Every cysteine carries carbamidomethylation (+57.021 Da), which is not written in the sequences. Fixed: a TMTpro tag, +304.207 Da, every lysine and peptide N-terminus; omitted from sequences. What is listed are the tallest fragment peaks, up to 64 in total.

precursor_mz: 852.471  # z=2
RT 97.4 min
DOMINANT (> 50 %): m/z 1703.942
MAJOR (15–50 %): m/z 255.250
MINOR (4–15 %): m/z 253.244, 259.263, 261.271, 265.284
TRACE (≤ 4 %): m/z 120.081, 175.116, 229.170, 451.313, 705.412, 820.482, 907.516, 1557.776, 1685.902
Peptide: GLTEPQIQVVCR
Confidence: low, 60%
Other possibilities: another sequence or form, low, 40%
Observed mass: 1702.927 Da
Annotated peaks: y1 = 175.116 | b4 = 705.412 | prec = 1703.942

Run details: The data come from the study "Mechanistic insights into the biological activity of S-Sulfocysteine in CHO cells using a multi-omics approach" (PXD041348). The sample material stems from Cricetulus griseus. Experimental condition: run type: fraction series; strain: CHO-K1 GS; material: cells; extract: tryptic peptides, high pH reversed-phase fraction; fraction: fraction 3. The proteins had been digested by trypsin. Measured on timsTOF Pro.